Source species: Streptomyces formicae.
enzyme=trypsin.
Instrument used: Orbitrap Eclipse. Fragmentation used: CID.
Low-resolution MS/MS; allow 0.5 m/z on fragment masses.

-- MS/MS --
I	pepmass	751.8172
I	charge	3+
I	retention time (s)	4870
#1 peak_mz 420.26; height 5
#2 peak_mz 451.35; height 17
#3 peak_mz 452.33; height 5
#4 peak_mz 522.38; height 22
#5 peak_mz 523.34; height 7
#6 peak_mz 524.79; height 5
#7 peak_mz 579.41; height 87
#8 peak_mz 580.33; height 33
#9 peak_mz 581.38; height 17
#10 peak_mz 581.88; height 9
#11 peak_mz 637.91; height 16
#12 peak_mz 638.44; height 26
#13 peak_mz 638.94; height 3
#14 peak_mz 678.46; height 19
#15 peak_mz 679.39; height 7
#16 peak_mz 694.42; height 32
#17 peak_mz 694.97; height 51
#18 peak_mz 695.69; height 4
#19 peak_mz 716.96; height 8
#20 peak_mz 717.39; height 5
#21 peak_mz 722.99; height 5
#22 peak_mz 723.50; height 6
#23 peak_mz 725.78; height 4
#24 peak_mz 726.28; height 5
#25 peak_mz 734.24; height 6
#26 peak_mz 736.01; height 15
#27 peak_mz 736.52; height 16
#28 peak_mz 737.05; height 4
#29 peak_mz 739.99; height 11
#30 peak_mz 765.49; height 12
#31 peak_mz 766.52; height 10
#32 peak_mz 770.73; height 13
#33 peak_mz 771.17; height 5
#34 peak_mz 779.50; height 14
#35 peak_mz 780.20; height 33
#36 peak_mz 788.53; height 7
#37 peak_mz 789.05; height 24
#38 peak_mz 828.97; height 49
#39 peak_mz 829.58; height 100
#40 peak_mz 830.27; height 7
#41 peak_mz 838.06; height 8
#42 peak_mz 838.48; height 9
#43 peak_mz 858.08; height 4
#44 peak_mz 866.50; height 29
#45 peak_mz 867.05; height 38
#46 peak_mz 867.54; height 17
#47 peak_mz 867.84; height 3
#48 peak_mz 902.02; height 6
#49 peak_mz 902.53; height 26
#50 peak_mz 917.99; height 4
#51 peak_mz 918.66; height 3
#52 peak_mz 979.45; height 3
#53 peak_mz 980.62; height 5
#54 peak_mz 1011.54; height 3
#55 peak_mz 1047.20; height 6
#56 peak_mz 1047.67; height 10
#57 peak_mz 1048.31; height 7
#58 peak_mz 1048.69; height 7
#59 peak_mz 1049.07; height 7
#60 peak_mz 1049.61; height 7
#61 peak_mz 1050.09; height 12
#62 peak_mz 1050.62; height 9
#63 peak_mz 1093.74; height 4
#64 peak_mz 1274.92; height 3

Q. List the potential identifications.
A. [+304.2071]-DK[+304.2071]PVILLTSVGAK[+304.2071]
Estimated confidence: 99%

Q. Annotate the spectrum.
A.
420.26 b1
451.35 y1
452.33 y1 isotope
522.38 y2
523.34 y2 isotope
579.41 y3
580.33 y3 isotope
637.91 b6^2
678.46 y4
679.39 y4 isotope
694.42 b7^2
736.01 b8-H2O^2
765.49 y5
779.50 b9-H2O^2
788.53 b9^2
828.97 b10-H2O^2
838.48 b10^2
866.50 y6
902.53 b12^2
1274.92 b6

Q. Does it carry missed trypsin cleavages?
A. Missed cleavages: none.

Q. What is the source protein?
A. AclJ (KY5_0451, A0A291Q168), residues 35 to 47.